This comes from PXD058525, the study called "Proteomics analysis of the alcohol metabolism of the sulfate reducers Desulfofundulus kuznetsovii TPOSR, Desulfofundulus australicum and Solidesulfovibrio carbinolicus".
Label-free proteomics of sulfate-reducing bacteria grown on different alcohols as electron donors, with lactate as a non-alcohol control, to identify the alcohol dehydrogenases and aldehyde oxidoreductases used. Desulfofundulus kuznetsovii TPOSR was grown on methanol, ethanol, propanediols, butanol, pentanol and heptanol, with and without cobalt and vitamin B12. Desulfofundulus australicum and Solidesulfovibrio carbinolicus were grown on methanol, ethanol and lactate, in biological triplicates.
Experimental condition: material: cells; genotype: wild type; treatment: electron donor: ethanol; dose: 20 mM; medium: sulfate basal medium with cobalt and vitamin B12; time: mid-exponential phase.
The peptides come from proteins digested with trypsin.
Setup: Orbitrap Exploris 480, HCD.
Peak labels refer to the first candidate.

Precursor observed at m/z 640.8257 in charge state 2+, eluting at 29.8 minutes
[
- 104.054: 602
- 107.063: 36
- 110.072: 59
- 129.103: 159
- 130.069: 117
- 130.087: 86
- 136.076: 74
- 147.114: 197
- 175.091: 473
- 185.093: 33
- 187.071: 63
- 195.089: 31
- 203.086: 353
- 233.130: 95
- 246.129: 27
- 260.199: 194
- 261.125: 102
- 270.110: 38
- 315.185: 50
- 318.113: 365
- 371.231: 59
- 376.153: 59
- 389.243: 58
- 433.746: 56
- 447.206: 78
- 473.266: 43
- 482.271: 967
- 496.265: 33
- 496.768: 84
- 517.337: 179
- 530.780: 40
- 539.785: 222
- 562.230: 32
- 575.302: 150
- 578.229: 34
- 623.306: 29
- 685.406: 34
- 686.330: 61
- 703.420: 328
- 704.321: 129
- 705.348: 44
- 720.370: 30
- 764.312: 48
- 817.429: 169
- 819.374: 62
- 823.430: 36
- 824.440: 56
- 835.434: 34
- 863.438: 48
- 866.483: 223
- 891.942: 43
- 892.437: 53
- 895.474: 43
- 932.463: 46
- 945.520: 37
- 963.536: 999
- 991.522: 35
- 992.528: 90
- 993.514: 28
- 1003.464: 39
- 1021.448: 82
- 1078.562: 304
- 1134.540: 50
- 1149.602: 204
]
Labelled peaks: y1 = 147.11, y2 = 260.20, y3 = 389.24, y4 = 517.34, y5 = 703.42, y6 = 866.48, y6^2 = 433.75, y7 = 963.54, y7^2 = 482.27, y8 = 1078.56, y8^2 = 539.79, y9 = 1149.60, y9^2 = 575.30, b2 = 203.09, b3 = 318.11, b5 = 578.23, b6 = 764.31, b8 = 1021.45, b9 = 1134.54, y1-H2O = 129.10, y1-NH3 = 130.09, y3-H2O = 371.23, y5-H2O = 685.41, y7-H2O = 945.52, y7-H2O^2 = 473.27, y8-H2O^2 = 530.78, a2 = 175.09, internal AD = 187.07, internal PY-CO = 233.13, internal PY = 261.13, internal WK = 315.19, internal DPY = 376.15, internal PYW = 447.21, internal DPYW = 562.23, internal PYWKEL = 817.43, Imm-M = 104.05, Imm-Y = 136.08
Top hit: MADPYWKELK
Probability correct: 99%
Other contenders: nothing close
Mods: none
Elemental formula: C60H89N13O16S
Calculated monoisotopic mass: 1279.6271 Da
Precursor error: +7.6 ppm
Share of listed intensity explained: 84%
Bonds covered: 9 of 9
Observed mass: 1279.637 Da
Order not fixed by the main ion series: none